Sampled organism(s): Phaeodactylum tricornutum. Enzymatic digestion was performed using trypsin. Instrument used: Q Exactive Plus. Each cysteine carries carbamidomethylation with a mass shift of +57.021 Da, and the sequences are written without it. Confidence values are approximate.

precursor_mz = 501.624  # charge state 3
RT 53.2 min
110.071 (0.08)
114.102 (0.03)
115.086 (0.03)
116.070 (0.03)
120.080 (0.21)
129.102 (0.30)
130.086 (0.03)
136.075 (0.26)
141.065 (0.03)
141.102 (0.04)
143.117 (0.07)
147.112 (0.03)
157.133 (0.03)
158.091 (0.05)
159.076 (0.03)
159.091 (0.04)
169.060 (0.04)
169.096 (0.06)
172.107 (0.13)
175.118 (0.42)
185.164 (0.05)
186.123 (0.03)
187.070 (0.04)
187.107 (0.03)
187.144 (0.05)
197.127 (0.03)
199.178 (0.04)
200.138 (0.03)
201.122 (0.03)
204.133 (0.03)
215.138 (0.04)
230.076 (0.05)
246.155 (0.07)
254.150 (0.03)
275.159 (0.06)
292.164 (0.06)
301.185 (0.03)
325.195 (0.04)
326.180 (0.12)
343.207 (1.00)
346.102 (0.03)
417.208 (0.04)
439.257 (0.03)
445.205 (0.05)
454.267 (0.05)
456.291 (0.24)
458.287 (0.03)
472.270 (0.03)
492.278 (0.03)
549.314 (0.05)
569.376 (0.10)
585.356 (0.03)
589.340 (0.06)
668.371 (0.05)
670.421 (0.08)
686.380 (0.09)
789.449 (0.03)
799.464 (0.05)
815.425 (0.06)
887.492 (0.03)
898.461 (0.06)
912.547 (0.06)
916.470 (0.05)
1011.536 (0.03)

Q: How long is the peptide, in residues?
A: The peptide is 13 residues long.

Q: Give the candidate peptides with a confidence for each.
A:
1. EGLYKLETLIPAR [confident, 99%]

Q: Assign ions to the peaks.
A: imm. Y (136.08), internal PA-CO (141.10), y1-NH3 (158.09), a2 (159.08), b2-H2O (169.06), internal PA (169.10), y3++ (172.11), y1 (175.12), b2 (187.07), internal TL-CO (187.14), internal TL-H2O (197.13), internal TL (215.14), y2 (246.16), internal YK (292.16), y3-H2O (325.20), y3-NH3 (326.18), y3 (343.21), b4-H2O (445.21), y4 (456.29), y5 (569.38), y6 (670.42), b6-H2O (686.38), y7 (799.46), b7-H2O (815.43), y8 (912.55), b8-H2O (916.47)

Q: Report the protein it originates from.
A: HAD family hydrolase (PTTT1_LOCUS26798, A0A8J9TE92), residues 97 to 109.

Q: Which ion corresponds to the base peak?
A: Ion: y3. m/z: 343.207. Corresponds to the last 3 residues (PAR), charge 1+.

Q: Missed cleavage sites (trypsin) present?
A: Cleavage was missed after K5, for a total of 1.